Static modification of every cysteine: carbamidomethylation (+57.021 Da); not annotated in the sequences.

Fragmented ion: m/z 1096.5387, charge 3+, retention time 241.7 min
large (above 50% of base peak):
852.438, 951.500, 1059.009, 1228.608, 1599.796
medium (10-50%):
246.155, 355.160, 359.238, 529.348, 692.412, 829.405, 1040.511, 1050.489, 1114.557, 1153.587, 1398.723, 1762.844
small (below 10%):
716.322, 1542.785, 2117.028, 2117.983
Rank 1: EMGEVGLLGATIPEQYGGSGLNYVCYGLIAR 0.99
Precursor error: -1.8 ppm
Matched intensity: 99%
Cleavages seen: 15 of 30
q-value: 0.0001
From protein: glutaryl-CoA dehydrogenase (ETF) (gcdH, Q88RH2)
Residues: 58-88
Taxon: Pseudomonas putida
Labelled peaks: y2 at 246.155, y3 at 359.238, y5 at 529.348, y6 at 692.412, y7 at 852.438, y8 at 951.500, y9 at 1114.557, y10 at 1228.608, y12 at 1398.723, y14 at 1542.785, y15 at 1599.796, y16 at 1762.844, y19 at 2117.028, y19^2+ at 1059.009, b7 at 716.322, b8 at 829.405, y19-NH3^2+ at 1050.489, b11-H2O at 1040.511, b12-H2O at 1153.587, PEQ internal at 355.160

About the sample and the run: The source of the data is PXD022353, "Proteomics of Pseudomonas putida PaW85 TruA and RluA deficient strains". The sample material stems from Pseudomonas putida KT2440. Sample conditions: strain: PaW85 (KT2440 isogenic); material: whole cells; genotype: rluA deletion; medium: M9 glucose + casamino acids; time: mid-log phase. Protease: trypsin. Source instrument: LTQ Orbitrap XL.